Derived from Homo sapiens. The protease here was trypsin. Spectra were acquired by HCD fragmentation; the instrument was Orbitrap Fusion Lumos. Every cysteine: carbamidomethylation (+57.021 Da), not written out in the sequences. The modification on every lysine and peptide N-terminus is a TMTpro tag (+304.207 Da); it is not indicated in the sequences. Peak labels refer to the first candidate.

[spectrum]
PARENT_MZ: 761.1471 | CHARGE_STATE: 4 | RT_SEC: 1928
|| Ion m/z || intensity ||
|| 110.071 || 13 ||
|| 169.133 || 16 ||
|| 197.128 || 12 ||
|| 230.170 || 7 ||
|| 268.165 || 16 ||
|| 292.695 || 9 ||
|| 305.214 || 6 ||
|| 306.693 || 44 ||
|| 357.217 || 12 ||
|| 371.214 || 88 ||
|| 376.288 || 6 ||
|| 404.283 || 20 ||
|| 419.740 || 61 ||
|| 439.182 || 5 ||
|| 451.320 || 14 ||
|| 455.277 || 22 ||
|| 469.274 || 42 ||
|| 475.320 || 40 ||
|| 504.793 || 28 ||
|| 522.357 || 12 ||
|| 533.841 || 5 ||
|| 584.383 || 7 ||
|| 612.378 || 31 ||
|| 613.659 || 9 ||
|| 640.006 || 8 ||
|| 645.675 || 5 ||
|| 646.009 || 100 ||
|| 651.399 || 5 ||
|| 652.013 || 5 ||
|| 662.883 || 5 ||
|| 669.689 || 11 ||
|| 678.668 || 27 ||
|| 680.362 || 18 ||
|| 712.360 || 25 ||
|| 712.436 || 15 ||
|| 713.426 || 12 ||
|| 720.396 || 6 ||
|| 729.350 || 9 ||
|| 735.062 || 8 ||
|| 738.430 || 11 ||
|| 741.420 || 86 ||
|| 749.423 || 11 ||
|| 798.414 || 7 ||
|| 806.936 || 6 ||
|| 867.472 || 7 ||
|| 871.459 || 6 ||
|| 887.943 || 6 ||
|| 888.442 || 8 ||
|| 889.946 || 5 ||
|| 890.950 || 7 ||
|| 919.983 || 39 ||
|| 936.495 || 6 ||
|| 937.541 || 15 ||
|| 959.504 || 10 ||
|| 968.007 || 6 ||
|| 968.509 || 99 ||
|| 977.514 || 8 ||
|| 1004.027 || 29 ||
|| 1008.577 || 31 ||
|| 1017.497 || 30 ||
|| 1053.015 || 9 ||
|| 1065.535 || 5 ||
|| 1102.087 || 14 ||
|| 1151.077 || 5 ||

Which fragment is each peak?
y12-H3PO4++ = 968.509 | b4++ = 371.214 | b4 = 741.420 | b5++ = 419.740 | b3++ = 306.693 | b6++ = 469.274 | b2 = 475.320 | y11-H3PO4++ = 919.983 | b3 = 612.378 | b7 = 1008.577 | y12++ = 1017.497 | y13-H3PO4++ = 1004.027 | b7++ = 504.793 | y12+++ = 678.668 | b1 = 404.283 | PV-CO internal = 169.133 | PVA internal = 268.165 | b6 = 937.541 | y1 = 451.320 | y15-H3PO4++ = 1102.087 | immonium H = 110.071 | PV internal = 197.128 | a4 = 713.426 | y2 = 522.357 | y8-H3PO4++ = 749.423 | y4 = 738.430 | KES(+79.97) internal = 729.350 | y13++ = 1053.015 | a3 = 584.383 | y8++ = 798.414 | y5 = 867.472 | y9-H3PO4++ = 806.936 | y6-H3PO4 = 936.495 | intact tag = 305.214 | y10-H3PO4++ = 871.459 | a1 = 376.288 | PPED internal = 439.182 | y7-H3PO4 = 1065.535 | y15++ = 1151.077 | y3 = 651.399

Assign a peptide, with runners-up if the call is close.
VAHEPVAPPEDKES(+79.97)ESEAK
ID confidence: 99%

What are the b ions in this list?
b1, b2, b3, b4, b5, b6 and b7.